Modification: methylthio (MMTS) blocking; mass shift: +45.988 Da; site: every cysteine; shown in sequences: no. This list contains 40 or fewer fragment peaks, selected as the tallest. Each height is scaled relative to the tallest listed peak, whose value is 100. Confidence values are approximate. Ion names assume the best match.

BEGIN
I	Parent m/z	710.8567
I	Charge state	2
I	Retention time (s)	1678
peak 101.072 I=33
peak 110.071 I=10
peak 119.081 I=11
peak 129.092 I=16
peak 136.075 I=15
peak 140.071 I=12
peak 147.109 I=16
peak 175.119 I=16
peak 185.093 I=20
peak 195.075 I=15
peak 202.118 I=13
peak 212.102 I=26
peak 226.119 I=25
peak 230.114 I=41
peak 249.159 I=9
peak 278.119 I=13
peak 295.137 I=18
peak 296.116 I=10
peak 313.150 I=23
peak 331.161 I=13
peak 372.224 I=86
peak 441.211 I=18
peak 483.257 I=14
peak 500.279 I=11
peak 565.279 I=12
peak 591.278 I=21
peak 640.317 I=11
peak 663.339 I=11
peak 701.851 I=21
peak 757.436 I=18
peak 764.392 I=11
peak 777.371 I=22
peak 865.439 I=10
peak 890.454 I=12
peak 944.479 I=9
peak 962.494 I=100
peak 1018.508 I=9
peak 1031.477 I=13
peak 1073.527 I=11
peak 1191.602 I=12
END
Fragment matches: 962.494 y8; 372.224 y3; 230.114 b2; 101.072 a1; 212.102 b2-H2O; 226.119 internal QP; 313.150 b3-H2O; 591.278 internal PTTYQ; 701.851 p-H2O 2+; 441.211 b4-H2O; 136.075 Imm-Y; 483.257 y4-NH3; 1031.477 b9-H2O; 202.118 a2; 331.161 b3; 1191.602 y10; 764.392 y6; 500.279 y4; 663.339 y5; 1073.527 y9-NH3; 865.439 y7; 944.479 y8-H2O
Ranked matches: {"QTTQPTTYQPQK": 0.99}
PTMs: none | Monoisotopic mass: 1419.6994 Da | Share of listed intensity explained: 68% | Cleavages seen: 8 of 11 | Precursor neutral mass: 1419.699 Da | Order taken from the database: Q1-T2, P10-K12

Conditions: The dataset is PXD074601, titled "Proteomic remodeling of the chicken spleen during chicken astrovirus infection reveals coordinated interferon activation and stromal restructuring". Species sampled: Gallus gallus. Experimental condition: strain: specific-pathogen-free White Leghorn; material: spleen; time: 4 days post-infection. The digest was prepared with trypsin. The mass spectrometer was Q Exactive.